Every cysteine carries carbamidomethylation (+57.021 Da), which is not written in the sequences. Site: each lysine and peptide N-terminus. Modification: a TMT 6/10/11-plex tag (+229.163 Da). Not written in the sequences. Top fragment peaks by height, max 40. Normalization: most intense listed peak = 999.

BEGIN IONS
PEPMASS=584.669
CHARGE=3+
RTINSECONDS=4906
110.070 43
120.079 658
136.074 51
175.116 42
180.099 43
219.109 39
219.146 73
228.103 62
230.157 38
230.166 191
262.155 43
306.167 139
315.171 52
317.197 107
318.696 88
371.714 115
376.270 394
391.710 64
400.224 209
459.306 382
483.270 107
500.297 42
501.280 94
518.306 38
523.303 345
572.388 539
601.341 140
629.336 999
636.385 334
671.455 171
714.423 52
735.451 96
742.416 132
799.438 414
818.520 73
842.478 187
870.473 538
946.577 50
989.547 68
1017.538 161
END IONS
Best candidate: SPSQIGAFVLM[Oxidation]K
ID confidence: very high, 99%
Share of listed intensity explained: 87%
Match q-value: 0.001
Source protein: Stress-70 protein, mitochondrial (Hspa9, P38647)
Location: 162-173
Measured neutral mass: 1750.985 Da
Peak annotations: 120.08 imm(F) | 219.11 internal AF | 230.16 y2-CH4SO++ | 230.17 intact tag | 262.16 y2++ | 317.20 b1+ | 318.70 y3++ | 376.27 y1+ | 459.31 y2-CH4SO+ | 483.27 b3-H2O+ | 501.28 b3+ | 523.30 y2+ | 572.39 y3-CH4SO+ | 601.34 a4+ | 629.34 b4+ | 636.39 y3+ | 671.46 y4-CH4SO+ | 714.42 a5+ | 735.45 y4+ | 742.42 b5+ | 799.44 b6+ | 818.52 y5-CH4SO+ | 842.48 a7+ | 870.47 b7+ | 946.58 y7-CH4SO+ | 989.55 a8+ | 1017.54 b8+

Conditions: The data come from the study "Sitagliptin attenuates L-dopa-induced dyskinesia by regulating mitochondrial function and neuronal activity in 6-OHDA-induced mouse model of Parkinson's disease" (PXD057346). Species of origin: Mus musculus. Recorded for this sample: run type: fraction series; material: striatum; mixed conditions: vehicle + L-dopa and sitagliptin + L-dopa; fraction: fraction 01. The protein sample was treated with trypsin for digestion. Fragment spectra were generated by HCD and measured on Orbitrap Exploris 240.